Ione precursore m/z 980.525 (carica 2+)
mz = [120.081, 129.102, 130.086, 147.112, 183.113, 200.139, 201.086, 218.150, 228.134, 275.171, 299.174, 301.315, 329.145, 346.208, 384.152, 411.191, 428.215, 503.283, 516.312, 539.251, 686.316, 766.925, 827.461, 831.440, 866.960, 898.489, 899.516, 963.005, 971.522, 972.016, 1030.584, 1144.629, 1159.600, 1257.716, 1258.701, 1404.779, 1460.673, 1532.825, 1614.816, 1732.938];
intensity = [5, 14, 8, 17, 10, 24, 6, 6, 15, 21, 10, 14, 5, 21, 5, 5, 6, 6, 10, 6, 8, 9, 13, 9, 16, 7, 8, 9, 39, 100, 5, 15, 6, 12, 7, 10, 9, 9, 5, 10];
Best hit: QVAEQFLNMRGGLGLAGAK
Estimated probability: 99%
Other contenders: -
PTMs: none; Calculated monoisotopic mass: 1959.0360 Da; Matched intensity: 82%; Protein match: Cytochrome b-c1 complex subunit 2, mitochondrial (Uqcrc2, Q9DB77)
Peak identities:
120.08: F immonium
129.10: y1-H2O+
130.09: y1-NH3+
147.11: y1+
200.14: a2+
201.09: AE internal
218.15: y2+
228.13: b2+
275.17: y3+
299.17: b3+
329.15: AEQ internal
346.21: y4+
411.19: b4-NH3+
428.22: b4+
516.31: y6+
539.25: b5-NH3+
686.32: b6-NH3+
766.93: y15++
831.44: y16++
866.96: y17++
971.52: precursor-H2O++
972.02: precursor-NH3++
1030.58: y11+
1144.63: y12+
1257.72: y13+
1404.78: y14+
1532.83: y15+
1614.82: b15+
1732.94: y17+

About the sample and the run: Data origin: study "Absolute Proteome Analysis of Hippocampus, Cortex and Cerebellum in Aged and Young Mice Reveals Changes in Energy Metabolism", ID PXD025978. organism=Mus musculus. Experimental condition: strain: C57BL/10J; extract: SDS lysate, MED FASP LysC and trypsin digest. The protein sample was treated with trypsin for digestion. Spectra from Q Exactive HF, fragmentation method HCD.